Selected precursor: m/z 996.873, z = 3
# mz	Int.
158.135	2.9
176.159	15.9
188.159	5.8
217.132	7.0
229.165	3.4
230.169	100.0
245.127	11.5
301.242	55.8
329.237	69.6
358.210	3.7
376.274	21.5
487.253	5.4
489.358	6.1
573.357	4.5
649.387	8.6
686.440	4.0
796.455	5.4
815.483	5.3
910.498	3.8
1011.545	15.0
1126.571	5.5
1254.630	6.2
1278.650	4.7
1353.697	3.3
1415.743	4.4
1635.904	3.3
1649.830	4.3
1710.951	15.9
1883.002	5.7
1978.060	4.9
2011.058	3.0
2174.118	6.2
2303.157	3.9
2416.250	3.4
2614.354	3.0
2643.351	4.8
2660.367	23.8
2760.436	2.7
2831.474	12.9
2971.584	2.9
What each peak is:
230.169: tag ion
329.237: b1
301.242: a1
2660.367: y18
376.274: y1
1710.951: y10
1011.545: y6
245.127: internal PF
649.387: y3
217.132: internal PF-CO
2174.118: y14
1254.630: y8
489.358: y2
1883.002: y12
1126.571: y7
796.455: y4
487.253: internal PFIE
815.483: b5
1978.060: b13
2643.351: y18-NH3
1278.650: b9
573.357: b3
686.440: b4
2303.157: y15
910.498: y5
358.210: internal PFI
2416.250: y16
1353.697: y9
1635.904: b10
2011.058: y13
What it could be:
  (+229.16)-VPFIEYQGDK(+229.16)VQDTNFC(+57.02)IK(+229.16) [99%]
Mods: a TMT 6/10/11-plex tag on the N-terminus, a TMT 6/10/11-plex tag on K10, carbamidomethylation on C17 and a TMT 6/10/11-plex tag on K19
Theoretical neutral mass: 2987.6035 Da
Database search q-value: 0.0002
Protein's organism: Nematostella vectensis

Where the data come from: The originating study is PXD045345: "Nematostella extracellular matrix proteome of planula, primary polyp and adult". Source species: Nematostella vectensis. Sample details: material: decellularized mesoglea (extracellular matrix). The protease here was trypsin. Source instrument: Q Exactive.